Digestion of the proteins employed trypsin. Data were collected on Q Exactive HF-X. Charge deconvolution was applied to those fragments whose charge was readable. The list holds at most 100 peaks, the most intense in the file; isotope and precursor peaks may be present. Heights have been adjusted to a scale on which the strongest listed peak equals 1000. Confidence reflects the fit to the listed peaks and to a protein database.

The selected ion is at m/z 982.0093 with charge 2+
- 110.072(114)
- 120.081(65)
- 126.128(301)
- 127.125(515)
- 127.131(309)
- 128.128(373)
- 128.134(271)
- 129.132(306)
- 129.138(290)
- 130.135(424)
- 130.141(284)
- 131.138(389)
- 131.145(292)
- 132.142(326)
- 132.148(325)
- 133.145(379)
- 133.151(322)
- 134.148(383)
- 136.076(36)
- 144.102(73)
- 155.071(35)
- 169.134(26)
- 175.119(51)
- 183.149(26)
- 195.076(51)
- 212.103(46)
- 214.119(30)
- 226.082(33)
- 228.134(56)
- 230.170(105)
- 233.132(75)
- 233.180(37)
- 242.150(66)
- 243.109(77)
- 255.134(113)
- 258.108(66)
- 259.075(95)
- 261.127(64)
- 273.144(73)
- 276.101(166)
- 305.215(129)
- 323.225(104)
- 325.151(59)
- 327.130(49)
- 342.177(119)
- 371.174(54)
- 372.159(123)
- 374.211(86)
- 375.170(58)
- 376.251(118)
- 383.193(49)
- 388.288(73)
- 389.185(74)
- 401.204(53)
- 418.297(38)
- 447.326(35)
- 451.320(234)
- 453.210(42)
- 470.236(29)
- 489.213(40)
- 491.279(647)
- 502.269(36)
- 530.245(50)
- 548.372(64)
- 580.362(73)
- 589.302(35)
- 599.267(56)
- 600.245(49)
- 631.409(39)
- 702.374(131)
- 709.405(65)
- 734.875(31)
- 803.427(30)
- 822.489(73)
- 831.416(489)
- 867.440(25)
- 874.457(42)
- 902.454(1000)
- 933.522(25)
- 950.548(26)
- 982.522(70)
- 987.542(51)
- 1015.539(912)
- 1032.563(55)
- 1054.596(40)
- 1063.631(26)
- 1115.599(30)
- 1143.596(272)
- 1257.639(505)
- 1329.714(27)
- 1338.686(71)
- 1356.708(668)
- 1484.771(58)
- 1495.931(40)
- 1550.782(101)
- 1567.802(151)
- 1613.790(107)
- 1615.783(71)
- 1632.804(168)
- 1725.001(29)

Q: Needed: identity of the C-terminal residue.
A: Serine (S)

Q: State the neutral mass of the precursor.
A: From (m/z − 1.00728) × 2 we get 1962.004 Da.

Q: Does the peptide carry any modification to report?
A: Yes, this peptide carries a TMTpro tag on the N-terminus and oxidation on M12.

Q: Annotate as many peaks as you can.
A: 376.251 [b1 +(tmtpro)-A]; 491.279 [b2 +D]; 702.374 [b4 +PN]; 831.416 [b5 +E]; 902.454 [b6 +A]; 1015.539 [b7 +I]; 1143.596 [b8 +Q]; 1257.639 [b9 +N]; 1356.708 [b10 +V]; 1484.771 [b11 +Q]; 589.302 [y5-H2O]; 1338.686 [b10-H2O]; 1567.802 [b12-CH4SO]; 1613.790 [b12-H2O]; 803.427 [a5]; 874.457 [a6]; 987.542 [a7]; 1115.599 [a8]; 212.103 [internal-PN]; 214.119 [internal-NV]; 228.134 [internal-VQ]; 233.132 [internal-M(ox)L-CO]; 242.150 [internal-IQ]; 243.109 [internal-QN]; 261.127 [internal-M(ox)L]; 276.101 [internal-QM(ox)]; 327.130 [internal-DPN]; 342.177 [internal-QNV]; 374.211 [internal-M(ox)LL]; 375.170 [internal-VQM(ox)]; 389.185 [internal-QM(ox)L]; 470.236 [internal-QNVQ]; 489.213 [internal-NVQM(ox)]; 502.269 [internal-QM(ox)LL]; 305.215 [cleaved tag]; 126.128 [tag reporter]; 127.125 [tag reporter]; 127.131 [tag reporter]; 128.128 [tag reporter]; 128.134 [tag reporter]; 129.132 [tag reporter]; 129.138 [tag reporter]; 130.135 [tag reporter]; 130.141 [tag reporter]; 131.138 [tag reporter]; 131.145 [tag reporter]; 132.142 [tag reporter]; 132.148 [tag reporter]; 133.145 [tag reporter]; 133.151 [tag reporter]; 134.148 [tag reporter]

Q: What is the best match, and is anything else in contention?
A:
* (tmtpro)-ADPNEAIQNVQM(ox)LLS (99%)